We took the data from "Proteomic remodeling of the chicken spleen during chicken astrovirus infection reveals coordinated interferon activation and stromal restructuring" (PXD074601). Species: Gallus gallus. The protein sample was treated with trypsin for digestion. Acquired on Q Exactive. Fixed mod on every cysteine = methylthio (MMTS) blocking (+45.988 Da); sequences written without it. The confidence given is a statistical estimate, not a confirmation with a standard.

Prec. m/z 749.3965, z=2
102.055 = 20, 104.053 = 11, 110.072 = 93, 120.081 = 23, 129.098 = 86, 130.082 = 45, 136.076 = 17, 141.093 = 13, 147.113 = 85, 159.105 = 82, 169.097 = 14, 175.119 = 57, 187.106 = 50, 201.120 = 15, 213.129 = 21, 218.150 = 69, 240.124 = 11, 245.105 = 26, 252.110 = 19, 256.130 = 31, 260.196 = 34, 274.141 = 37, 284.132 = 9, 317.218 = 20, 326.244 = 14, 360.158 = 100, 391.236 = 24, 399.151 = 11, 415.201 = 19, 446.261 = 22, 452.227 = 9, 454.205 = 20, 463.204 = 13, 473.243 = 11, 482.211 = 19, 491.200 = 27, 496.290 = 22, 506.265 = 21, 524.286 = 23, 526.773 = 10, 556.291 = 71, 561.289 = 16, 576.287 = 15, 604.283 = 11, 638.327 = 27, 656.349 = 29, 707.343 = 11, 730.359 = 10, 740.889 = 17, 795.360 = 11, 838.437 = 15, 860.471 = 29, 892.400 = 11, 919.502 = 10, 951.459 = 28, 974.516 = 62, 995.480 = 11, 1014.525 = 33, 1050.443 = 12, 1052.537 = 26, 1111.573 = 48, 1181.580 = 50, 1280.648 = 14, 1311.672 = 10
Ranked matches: {"SVSLHNLSVDEVAK": 0.99}
Modifications: none
Elemental formula: C64H108N18O23
Calculated monoisotopic mass: 1496.7835 Da
Cleavages seen: 11 of 13
Protein: NADH dehydrogenase [ubiquinone] 1 alpha subcomplex subunit 2 (NDUFA2, A0A8V0YC52)
Protein positions: 77-90
Protein's organism: Gallus gallus
Precursor neutral mass: 1496.778 Da
Order not fixed by the main ion series: S1-V2, L7-S8
What each peak is: 110.072 imm(H), 147.113 y(1)+, 556.291 y(10)++, 218.150 y(2)+, 974.516 y(9)+, 1181.580 b(11)+, 187.106 b(2)+, 1111.573 y(10)+, 274.141 b(3)+, 256.130 b(3)-H2O+, 656.349 y(12)++, 860.471 y(8)+, 638.327 b(6)+, 1052.537 b(10)+, 524.286 b(5)+, 446.261 y(4)+, 496.290 a(5)+, 317.218 y(3)+, 102.055 imm(E), 252.110 HN internal, 740.889 parent-NH3++, 561.289 y(5)+, 838.437 b(8)+, 1280.648 b(12)+, 169.097 b(2)-H2O+, 919.502 b(9)-H2O+, 730.359 y(7)-NH3+, 526.773 b(10)++, 452.227 SLHN internal